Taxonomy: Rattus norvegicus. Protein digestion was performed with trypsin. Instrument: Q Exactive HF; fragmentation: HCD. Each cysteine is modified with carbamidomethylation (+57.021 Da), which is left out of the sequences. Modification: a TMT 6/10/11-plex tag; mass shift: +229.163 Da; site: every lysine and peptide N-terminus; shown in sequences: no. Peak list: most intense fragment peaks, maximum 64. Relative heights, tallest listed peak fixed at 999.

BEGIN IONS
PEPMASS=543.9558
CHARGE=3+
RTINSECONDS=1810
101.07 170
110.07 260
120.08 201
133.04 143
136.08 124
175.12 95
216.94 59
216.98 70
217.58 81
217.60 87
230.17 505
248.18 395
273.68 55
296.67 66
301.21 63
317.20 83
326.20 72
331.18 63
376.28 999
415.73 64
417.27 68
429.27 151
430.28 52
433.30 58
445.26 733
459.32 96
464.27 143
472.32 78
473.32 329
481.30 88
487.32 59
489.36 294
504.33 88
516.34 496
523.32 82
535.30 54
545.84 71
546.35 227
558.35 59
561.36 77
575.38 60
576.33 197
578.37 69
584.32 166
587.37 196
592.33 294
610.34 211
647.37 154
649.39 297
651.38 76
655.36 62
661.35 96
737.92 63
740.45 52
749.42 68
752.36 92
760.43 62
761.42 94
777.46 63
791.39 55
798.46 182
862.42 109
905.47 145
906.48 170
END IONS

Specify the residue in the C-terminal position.
Residue: lysine (K).

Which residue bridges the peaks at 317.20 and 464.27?
A residue mass of 147.07, that of phenylalanine (F), matches the observed gap of 147.07.

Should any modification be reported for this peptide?
No.

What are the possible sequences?
- SFQCTQCLK (prob. 99%)

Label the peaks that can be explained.
101.07,imm. Q
120.08,imm. F
133.04,imm. C(cam)
230.17,tag ion
317.20,b1
376.28,y1
464.27,b2
489.36,y2
592.33,b3
649.39,y3
752.36,b4
760.43,y4-NH3
777.46,y4

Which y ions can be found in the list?
y1, y2, y3 and y4.